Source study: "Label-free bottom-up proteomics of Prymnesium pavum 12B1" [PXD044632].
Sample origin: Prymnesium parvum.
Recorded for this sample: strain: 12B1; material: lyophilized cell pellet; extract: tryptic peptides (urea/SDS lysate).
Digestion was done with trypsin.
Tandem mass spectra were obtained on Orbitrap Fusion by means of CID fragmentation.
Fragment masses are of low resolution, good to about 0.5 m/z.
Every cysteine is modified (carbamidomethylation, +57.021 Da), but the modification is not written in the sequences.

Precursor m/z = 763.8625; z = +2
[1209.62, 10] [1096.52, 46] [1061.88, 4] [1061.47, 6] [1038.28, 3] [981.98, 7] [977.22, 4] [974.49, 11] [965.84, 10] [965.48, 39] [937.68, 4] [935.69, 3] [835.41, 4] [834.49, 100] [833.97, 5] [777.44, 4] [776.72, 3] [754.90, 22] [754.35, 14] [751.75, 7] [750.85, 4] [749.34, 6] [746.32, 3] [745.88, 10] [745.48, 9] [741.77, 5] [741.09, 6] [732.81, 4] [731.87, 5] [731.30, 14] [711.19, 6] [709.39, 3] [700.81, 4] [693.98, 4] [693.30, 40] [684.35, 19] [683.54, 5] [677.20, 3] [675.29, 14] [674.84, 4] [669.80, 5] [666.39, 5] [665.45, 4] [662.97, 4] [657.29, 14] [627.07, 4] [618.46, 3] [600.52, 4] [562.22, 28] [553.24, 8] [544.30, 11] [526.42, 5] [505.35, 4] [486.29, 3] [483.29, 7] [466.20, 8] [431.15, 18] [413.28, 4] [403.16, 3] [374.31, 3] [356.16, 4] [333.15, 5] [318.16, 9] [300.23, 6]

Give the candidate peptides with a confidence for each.
STEIMMPALSSTMK, secure, 99%

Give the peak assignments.
mz,ion
300.23,b3-H2O
318.16,b3
403.16,a4
413.28,b4-H2O
431.15,b4
466.20,y4
483.29,y9²⁺
544.30,b5-H2O
553.24,y5
562.22,b5
666.39,y6
669.80,y12²⁺
675.29,b6-H2O
693.30,b6
754.90,prec-H2O²⁺
834.49,y8
835.41,y8 13C
965.48,y9
974.49,b9
1061.47,b10
1096.52,y10
1209.62,y11

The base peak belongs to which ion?
The signal at m/z 834.49 corresponds to y8, namely the last 8 residues (PALSSTMK), charge 1+.